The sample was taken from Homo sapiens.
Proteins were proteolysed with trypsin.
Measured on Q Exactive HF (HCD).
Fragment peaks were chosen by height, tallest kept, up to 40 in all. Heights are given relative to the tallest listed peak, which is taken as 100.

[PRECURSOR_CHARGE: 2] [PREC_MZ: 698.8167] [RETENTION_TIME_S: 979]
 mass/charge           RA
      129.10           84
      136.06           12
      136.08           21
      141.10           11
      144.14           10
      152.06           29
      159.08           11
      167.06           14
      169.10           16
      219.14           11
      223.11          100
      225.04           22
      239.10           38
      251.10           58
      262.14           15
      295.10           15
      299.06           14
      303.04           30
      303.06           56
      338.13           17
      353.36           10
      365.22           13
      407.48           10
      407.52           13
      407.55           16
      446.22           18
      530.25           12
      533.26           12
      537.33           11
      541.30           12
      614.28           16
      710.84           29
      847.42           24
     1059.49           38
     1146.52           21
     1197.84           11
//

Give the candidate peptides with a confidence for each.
{"SYSPDGKESPSDK": "99%"}

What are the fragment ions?
ion	m/z
a2+	223.11
y1-H2O+	129.10
b2+	251.10
y10+	1059.49
y8+	847.42
imm(Y)	136.08
y11+	1146.52
y4+	446.22
b3+	338.13
PDGKES internal	614.28
y2+	262.14
y5+	533.26
y10++	530.25

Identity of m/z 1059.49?
The signal at m/z 1059.49 corresponds to y10+, namely the last 10 residues (PDGKESPSDK), charge 1+.

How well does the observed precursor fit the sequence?
Theoretical m/z 698.8150; mass error +2.5 ppm.

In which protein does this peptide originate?
Matrin-3 (MATR3, P43243), residues 596 to 608.

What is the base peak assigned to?
The ion a2+ accounts for m/z 223.11: the first 2 residues (SY), charge 1+, minus CO.